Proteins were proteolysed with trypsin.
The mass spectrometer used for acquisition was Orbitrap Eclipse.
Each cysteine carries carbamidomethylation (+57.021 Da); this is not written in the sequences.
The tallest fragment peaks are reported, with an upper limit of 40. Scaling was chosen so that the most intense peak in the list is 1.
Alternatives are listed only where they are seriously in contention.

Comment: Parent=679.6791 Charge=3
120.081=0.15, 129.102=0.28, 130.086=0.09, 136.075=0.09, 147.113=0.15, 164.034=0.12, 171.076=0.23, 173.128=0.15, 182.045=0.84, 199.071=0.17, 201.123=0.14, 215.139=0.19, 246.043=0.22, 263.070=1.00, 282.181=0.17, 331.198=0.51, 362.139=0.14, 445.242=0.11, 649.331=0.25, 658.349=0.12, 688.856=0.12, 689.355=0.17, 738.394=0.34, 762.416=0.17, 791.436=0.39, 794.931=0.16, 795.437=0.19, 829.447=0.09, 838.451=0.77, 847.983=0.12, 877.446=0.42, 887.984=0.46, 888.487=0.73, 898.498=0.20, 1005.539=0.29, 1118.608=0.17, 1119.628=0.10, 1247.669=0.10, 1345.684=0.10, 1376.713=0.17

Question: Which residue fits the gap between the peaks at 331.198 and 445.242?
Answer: Taking the difference yields 114.044, in agreement with asparagine (N), residue mass 114.043.

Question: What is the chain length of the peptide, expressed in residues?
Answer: The peptide has 18 residues.

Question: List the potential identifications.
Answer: DM(+15.99)VSLVEELKDLGFNPSK
Certainty: 0.99
Also possible: none close

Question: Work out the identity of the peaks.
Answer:
b_2	263.07
y_15 2+	838.45
y_16 2+ isotope	888.49
y_3	331.20
y_16 2+	887.98
y_8	877.45
y_13 2+	738.39
y_9	1005.54
y_1-H2O	129.10
y_6	649.33
y_14 2+ isotope	795.44
y_7	762.42
y_12 2+ isotope	689.36
y_12	1376.71
b_2-CH4SO	199.07
y_14 2+	794.93
y_1	147.11
Imm-F	120.08
internal SL-CO	173.13
b_3	362.14
internal SL	201.12
precursor-CH4SO 3+	658.35
y_12 2+	688.86
y_4	445.24
y_11	1247.67
y_1-NH3	130.09
y_15-H2O 2+	829.45